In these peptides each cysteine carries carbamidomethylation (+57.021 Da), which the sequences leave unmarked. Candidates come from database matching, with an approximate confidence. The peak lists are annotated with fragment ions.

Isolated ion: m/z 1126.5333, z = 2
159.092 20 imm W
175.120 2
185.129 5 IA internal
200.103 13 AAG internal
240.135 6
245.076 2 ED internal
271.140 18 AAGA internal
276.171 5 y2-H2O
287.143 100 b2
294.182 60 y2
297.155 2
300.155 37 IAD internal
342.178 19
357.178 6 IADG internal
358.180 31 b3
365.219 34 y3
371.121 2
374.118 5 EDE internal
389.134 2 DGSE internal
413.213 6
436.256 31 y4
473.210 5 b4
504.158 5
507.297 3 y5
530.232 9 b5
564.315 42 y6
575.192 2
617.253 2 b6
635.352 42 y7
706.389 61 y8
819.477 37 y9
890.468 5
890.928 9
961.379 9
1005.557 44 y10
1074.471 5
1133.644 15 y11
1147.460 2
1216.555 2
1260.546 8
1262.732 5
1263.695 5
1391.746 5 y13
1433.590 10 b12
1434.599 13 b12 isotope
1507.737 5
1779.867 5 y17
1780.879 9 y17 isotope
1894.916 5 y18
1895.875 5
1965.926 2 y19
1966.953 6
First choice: [+42.0106]-MIADGSEDEEKWLAAGAAAFK [confident, 99%]
PTMs: acetylation on the N-terminus; Chemical formula: C99H150N24O34S; Calculated monoisotopic mass: 2251.0467 Da; Precursor mass error: +2.4 ppm; Explained intensity: 86%; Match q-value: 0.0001; Stretches of unproven order: M1-I2, E7-D8, F20-K21

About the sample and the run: Species of origin: Arabidopsis thaliana. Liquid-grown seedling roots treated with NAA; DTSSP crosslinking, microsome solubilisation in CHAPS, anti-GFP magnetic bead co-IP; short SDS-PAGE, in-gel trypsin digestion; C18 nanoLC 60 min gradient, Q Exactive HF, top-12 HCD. Recorded for this sample: strain: Col-0; material: roots; treatment: naphthyl acetic acid; dose: 5 µM; time: 3 days after treatment (17 days growth); medium: 0.3x Murashige and Skoog, 1% sucrose, liquid; extract: anti-GFP co-immunoprecipitation of crosslinked microsomes. Digested with trypsin.